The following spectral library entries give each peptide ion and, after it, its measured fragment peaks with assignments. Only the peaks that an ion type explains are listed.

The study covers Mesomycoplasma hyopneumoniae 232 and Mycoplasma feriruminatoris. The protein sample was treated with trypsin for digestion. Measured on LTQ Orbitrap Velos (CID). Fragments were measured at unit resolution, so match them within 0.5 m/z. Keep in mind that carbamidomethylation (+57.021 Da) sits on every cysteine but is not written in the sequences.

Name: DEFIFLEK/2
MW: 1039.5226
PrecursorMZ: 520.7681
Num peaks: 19
217.07 18 a2
227.19 3 b2-H2O
245.08 41 b2
276.17 3 y2
374.14 6 b3-H2O
389.28 9 y3
390.30 1 y3 13C
392.18 28 b3
393.23 2 b3 13C
398.72 6 y6(2+)
477.28 7 a4
487.17 5 b4-H2O
536.34 58 y4
537.32 8 y4 13C
649.44 55 y5
650.45 10 y5 13C
796.53 100 y6
797.52 20 y6 13C
894.50 3 b7
ID confidence: 0.99

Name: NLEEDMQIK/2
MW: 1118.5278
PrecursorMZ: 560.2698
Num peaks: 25
200.06 20 a2
211.02 6 b2-NH3
228.07 23 b2
260.20 4 y2
340.18 4 b3-NH3
357.16 14 b3
358.27 3 b3 13C
388.21 5 y3
486.27 6 b4
503.27 16 y8(2+)
519.22 11 y4
520.14 2 y4 13C
601.31 2 b5
634.35 18 y5
635.40 5 y5 13C
745.43 4 y6-H2O
746.50 2 y6-H2O 13C
763.34 50 y6
764.42 15 y6 13C
860.37 2 b7
874.36 9 y7-H2O
892.42 100 y7
893.40 34 y7 13C
956.47 4 b8-NH3
973.51 6 b8
ID confidence: 0.99

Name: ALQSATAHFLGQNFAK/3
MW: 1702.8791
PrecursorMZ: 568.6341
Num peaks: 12
185.07 3 b2
313.15 2 b3
507.33 36 y14(3+)
531.22 5 y9(2+)
617.49 19 y11(2+)
653.09 17 y12(2+)
664.27 10 y6
665.37 4 y6 13C
687.53 5 y13-H2O(2+)
696.50 90 y13(2+)
760.55 100 y14(2+)
777.48 3 y7
ID confidence: 0.99